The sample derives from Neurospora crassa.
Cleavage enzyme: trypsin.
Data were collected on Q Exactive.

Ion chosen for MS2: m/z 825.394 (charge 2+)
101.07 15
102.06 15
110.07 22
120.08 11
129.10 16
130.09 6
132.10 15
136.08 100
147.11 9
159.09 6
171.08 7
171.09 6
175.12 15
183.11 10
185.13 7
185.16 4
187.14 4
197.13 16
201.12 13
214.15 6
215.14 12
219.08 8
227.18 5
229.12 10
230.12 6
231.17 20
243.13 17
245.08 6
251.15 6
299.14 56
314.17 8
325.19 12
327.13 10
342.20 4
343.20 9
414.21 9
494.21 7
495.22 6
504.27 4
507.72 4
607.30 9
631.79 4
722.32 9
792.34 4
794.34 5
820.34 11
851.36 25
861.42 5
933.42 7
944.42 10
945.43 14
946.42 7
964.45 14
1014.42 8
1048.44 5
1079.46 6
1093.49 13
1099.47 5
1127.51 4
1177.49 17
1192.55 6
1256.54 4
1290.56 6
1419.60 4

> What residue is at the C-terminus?
Leucine or isoleucine, symbol L/I.

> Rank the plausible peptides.
#1 YYGGNQHIDEIEVL, 0.99

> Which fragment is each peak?
132.10 y(1)+
231.17 y(2)+
327.13 b(2)+
820.34 b(7)+
933.42 b(8)+
1048.44 b(9)+
1177.49 b(10)+
1290.56 b(11)+
1419.60 b(12)+
342.20 y(3)-H2O+
299.14 a(2)+
792.34 a(7)+
495.22 int HIDE
101.07 Imm-Q
102.06 Imm-E
110.07 Imm-H
136.08 Imm-Y